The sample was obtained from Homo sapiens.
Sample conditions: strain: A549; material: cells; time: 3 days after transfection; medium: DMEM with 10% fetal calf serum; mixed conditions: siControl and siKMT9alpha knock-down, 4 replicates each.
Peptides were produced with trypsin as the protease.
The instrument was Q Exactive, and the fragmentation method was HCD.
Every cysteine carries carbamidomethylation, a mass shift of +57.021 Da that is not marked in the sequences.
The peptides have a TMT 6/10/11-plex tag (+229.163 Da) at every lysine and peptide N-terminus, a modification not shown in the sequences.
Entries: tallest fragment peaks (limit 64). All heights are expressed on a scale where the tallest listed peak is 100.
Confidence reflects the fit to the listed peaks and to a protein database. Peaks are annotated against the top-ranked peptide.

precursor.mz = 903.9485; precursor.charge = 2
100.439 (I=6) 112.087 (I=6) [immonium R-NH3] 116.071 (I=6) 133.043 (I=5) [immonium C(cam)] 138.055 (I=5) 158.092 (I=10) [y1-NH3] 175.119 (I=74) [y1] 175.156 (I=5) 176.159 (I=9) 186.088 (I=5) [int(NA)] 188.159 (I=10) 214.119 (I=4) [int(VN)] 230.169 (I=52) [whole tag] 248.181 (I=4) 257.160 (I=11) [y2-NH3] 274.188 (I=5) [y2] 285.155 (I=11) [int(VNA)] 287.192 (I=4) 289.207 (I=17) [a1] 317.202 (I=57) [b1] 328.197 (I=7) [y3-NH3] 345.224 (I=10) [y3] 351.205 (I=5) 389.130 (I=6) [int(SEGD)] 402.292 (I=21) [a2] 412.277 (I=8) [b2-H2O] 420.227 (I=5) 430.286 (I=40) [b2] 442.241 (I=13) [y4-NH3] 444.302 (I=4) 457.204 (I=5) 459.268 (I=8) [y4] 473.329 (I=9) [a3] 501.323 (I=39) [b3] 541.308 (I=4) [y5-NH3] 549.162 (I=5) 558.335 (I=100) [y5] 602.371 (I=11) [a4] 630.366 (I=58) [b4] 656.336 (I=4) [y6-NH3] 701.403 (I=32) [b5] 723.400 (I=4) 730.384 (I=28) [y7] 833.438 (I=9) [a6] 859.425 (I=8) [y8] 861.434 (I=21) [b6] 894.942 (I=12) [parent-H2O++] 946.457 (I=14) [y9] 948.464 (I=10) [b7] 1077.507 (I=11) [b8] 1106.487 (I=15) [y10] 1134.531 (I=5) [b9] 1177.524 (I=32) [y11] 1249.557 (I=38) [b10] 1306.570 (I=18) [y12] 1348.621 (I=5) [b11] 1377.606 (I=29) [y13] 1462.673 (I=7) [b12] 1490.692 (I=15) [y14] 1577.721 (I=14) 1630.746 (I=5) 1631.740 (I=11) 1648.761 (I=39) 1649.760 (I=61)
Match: SLAEACSEGDVNAVR
Confidence: 0.99
Other contenders: nothing close
Mods: only the fixed ones
Formula: C70[13C]4H124N21[15N]O28S
Theoretical neutral mass: 1805.8781 Da
Mass error: +2.4 ppm
Cleavages seen: 14 of 14
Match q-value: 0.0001
Protein: Ankyrin repeat domain-containing protein 17 (ANKRD17, O75179)
Position in protein: 237-251
Precursor neutral mass: 1805.882 Da
Residues the ladder does not order: none